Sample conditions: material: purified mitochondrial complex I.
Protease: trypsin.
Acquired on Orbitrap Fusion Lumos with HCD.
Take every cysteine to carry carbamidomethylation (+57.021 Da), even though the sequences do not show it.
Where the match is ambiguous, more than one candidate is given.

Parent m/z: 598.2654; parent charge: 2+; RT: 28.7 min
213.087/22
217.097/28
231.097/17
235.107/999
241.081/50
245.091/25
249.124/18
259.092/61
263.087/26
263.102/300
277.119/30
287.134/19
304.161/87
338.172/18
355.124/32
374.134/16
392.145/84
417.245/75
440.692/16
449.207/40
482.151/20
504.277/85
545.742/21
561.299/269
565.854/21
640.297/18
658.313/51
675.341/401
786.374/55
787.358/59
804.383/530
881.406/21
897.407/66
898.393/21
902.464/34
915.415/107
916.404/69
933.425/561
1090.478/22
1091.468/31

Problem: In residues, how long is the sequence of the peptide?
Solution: Number of residues: 10.

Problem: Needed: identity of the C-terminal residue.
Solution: Arginine [R].

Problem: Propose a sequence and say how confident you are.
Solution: DFEENGSLER (99%)

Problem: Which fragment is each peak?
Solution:
231.097,internal EE-CO
235.107,a2
241.081,internal EE-H2O
245.091,b2-H2O
249.124,internal FE-CO
259.092,internal EE
263.102,b2
277.119,internal FE
287.134,y2-NH3
304.161,y2
338.172,y6(2+)
374.134,b3-H2O
392.145,b3
417.245,y3
504.277,y4
561.299,y5
658.313,y6-NH3
675.341,y6
786.374,y7-H2O
787.358,y7-NH3
804.383,y7
915.415,y8-H2O
916.404,y8-NH3
933.425,y8

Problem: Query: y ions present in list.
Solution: y2, y3, y4, y5, y6, y7 and y8.